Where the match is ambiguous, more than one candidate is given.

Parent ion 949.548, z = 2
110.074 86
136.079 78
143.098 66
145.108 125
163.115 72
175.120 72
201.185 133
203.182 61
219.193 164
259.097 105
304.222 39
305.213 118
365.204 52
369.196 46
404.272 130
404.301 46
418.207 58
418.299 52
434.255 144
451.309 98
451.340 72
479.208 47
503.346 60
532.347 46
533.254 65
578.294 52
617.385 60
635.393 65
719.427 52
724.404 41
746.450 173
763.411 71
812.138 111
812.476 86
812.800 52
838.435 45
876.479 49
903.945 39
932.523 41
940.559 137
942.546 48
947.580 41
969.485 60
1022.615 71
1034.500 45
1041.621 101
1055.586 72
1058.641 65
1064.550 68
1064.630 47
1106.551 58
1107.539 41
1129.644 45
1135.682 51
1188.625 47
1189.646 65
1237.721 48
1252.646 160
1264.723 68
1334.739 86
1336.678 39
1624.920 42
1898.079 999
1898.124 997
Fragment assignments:
y7	1135.682
y8	1264.723
b1	434.255
b4	763.411
y10-NH3++	724.404
prec	1898.079
tag ion	305.213
Possible identities: {"[iTRAQ8plex]-ESIELSIEELK[iTRAQ8plex]": 0.90}
PTMs: an iTRAQ 8-plex tag on the N-terminus and an iTRAQ 8-plex tag on K11 | Elemental formula: C70[13C]14H144N18[15N]2O28 | Share of listed intensity explained: 23% | Backbone bonds with an ion: 3 of 10 | Protein: NADH:ubiquinone reductase (non-electrogenic) (Ahy_A02g005816, A0A445E8H6) | Species: Arachis hypogaea | Precursor neutral mass: 1897.081 Da | Residues the ladder does not order: S2-I3, L5-K11

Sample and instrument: The biological material was derived from Arachis hypogaea. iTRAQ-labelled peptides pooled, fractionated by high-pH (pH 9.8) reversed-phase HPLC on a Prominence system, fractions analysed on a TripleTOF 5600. Experimental condition: run type: fraction series; material: shell; extract: high-pH reversed-phase peptide fraction; itraq channels: mixed treatment conditions. The enzyme used for digestion was trypsin. The spectra were recorded on TripleTOF 5600.